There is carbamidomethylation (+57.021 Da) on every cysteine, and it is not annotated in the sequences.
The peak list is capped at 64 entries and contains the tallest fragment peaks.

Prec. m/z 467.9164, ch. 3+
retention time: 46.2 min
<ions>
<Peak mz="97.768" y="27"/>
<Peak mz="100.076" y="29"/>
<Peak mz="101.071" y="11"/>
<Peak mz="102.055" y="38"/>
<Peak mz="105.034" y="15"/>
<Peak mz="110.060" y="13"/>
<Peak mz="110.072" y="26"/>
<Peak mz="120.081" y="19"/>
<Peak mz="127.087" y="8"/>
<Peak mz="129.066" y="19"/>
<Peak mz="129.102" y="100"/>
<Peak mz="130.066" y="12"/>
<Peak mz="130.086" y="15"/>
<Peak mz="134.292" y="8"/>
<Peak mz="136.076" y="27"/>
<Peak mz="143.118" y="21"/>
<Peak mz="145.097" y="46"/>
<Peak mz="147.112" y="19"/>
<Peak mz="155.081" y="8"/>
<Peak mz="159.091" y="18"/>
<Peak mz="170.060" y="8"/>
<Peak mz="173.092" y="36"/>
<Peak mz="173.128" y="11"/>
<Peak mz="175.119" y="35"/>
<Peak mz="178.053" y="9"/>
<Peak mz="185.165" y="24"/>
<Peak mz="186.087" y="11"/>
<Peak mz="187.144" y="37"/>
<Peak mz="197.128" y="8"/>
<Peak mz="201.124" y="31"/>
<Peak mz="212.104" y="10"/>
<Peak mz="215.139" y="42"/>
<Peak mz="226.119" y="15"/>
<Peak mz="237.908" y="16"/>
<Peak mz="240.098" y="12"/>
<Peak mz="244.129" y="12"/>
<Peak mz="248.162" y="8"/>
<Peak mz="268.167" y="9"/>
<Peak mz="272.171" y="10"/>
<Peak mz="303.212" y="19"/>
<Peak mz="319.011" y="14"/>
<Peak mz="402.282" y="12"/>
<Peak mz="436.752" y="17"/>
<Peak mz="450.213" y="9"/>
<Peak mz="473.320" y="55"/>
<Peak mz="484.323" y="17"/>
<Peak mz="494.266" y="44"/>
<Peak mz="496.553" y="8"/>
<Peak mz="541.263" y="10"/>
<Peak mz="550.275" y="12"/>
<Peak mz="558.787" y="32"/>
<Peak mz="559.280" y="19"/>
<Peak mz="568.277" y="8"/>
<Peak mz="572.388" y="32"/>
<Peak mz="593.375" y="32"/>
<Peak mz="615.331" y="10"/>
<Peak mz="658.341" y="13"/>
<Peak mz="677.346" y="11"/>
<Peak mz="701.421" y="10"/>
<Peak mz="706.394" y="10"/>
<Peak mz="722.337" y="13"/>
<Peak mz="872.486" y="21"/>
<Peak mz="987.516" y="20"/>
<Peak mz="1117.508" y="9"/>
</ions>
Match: ATLEDGNEVAVKR 99%
Modified residues: none
Calculated mass: 1400.7260 Da
Precursor mass error: +1.0 ppm
Explained intensity: 36%
Backbone bonds with an ion: 10 of 12
Observed mass: 1400.727 Da
Ion assignments:
- 175.12: y1
- 303.21: y2
- 402.28: y3
- 473.32: y4
- 572.39: y5
- 701.42: y6
- 872.49: y8
- 436.75: y8++
- 987.52: y9
- 494.27: y9++
- 558.79: y10++
- 615.33: y11++
- 173.09: b2
- 550.28: y10-NH3++
- 155.08: b2-H2O
- 268.17: b3-H2O
- 145.10: a2
- 102.06: immonium E

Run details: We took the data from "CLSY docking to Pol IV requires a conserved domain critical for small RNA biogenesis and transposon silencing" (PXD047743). The sample was sourced from Arabidopsis thaliana. The sample: material: flowers, immunoprecipitated. Digested with trypsin. Acquired on Q Exactive.